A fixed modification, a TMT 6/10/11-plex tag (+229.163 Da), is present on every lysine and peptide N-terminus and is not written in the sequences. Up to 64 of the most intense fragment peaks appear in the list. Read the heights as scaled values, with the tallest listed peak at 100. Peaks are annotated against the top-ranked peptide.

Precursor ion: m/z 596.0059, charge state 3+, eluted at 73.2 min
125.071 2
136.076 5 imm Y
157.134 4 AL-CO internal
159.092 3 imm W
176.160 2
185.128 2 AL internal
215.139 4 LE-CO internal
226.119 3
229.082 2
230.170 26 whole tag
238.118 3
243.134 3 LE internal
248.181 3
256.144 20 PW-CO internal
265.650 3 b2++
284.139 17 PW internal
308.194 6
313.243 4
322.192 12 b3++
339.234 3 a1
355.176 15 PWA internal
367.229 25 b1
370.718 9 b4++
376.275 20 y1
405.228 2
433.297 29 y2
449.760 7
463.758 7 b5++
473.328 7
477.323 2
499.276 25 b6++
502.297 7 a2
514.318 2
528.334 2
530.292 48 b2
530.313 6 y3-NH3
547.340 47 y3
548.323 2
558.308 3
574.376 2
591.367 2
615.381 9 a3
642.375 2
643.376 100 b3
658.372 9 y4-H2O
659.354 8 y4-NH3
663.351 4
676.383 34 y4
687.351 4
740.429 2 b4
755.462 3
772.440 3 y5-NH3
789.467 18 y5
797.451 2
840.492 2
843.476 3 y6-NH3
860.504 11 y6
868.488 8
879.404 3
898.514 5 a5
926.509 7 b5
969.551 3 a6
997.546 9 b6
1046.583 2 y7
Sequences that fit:
#1 HYLPWALENGK (99%)
Modified residues: only the fixed ones | Calculated monoisotopic mass: 1784.9979 Da | Error: -1.2 ppm | Cleavages seen: 10 of 10 | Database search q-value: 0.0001 | Residues the ladder does not order: none

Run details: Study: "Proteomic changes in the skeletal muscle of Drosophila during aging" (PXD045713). The sample analysed here came from Drosophila melanogaster. Recorded for this sample: run type: fraction series; strain: w1118; material: thorax (skeletal muscle), male; mixed conditions: age 1 week and 8 weeks; fraction: 6. Digestion protease: trypsin. Note that the data were acquired on Orbitrap Fusion with HCD fragmentation.